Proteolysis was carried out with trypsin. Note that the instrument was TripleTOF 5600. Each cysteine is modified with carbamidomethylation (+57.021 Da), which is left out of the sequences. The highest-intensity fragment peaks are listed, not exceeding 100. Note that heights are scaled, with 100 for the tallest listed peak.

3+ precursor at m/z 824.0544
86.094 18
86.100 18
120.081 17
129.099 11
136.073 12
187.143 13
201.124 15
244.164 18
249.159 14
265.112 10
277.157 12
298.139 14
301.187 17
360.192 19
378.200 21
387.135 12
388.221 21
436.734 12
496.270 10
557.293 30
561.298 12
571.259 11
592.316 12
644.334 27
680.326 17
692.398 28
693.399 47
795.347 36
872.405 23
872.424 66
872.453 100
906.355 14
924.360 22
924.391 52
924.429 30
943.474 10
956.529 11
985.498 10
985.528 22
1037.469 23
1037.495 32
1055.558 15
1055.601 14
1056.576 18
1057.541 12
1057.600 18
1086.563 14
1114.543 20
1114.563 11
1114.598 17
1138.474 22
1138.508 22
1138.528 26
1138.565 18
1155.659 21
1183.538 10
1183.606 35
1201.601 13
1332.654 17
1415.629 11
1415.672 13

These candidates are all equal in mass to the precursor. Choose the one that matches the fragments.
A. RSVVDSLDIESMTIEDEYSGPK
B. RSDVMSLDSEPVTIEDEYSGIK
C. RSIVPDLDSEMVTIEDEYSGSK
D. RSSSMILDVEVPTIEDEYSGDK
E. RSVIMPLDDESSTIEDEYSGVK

A (RSVVDSLDIESMTIEDEYSGPK). Matched b and y ions: 15 for A, 0 for B, 1 for C, 0 for D and 1 for E.

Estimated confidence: 0.99
Identified fragments: 244.164 y2, 301.187 y3, 388.221 y4, 680.326 y6, 795.347 y7, 924.391 y8, 1037.469 y9, 1138.528 y10, 644.334 b6, 872.453 b8, 436.734 b8²⁺, 985.528 b9, 1114.563 b10, 1201.601 b11, 1332.654 b12, 1183.606 b11-H2O, 1415.672 b13-H2O, 86.094 imm L/I, 136.073 imm Y